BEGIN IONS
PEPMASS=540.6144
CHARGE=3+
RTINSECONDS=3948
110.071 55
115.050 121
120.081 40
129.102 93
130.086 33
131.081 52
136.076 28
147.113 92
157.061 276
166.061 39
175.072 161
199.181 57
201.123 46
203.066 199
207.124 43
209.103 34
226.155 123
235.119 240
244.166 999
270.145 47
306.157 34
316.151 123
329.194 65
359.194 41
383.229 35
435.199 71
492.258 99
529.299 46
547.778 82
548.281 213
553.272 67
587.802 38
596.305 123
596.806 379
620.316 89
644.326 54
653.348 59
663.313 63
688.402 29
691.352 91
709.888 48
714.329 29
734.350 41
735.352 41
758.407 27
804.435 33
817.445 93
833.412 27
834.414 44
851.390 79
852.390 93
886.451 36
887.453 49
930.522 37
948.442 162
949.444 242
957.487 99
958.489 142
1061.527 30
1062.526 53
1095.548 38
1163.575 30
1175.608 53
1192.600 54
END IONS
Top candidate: SDLLPHAEIDAVDPK (confident)
Formula: C71H114N18O25; Monoisotopic mass: 1618.8203 Da; Share of listed intensity explained: 42%; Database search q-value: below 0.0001; Precursor neutral mass: 1618.821 Da
Matched peaks:
m/z 147.113: y1
m/z 244.166: y2
m/z 359.194: y3
m/z 529.299: y5
m/z 644.326: y6
m/z 886.451: y8
m/z 957.487: y9
m/z 547.778: y10++
m/z 596.305: y11++
m/z 203.066: b2
m/z 316.151: b3
m/z 129.102: y1-H2O
m/z 130.086: y1-NH3
m/z 175.072: a2
m/z 306.157: int PHA
m/z 435.199: int PHAE
m/z 548.281: int PHAEI
m/z 663.313: int PHAEID
m/z 110.071: imm. H
Likely interfering peptide: KPLTTFELAQYGPR [z=3] - b2 226.155, y3 329.194, y4 492.258, y5 620.316, b6 688.402, y6 691.352, y7 804.435, b7 817.445

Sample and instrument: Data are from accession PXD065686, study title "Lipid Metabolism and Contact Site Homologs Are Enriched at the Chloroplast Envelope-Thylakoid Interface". Sample source (organism): Lathyrus oleraceus. Sample conditions: material: chloroplast membrane fraction; extract: sucrose gradient membrane fraction, in-gel tryptic digest. Protein digestion was performed with trypsin. The experiment used Orbitrap Eclipse as its mass spectrometer.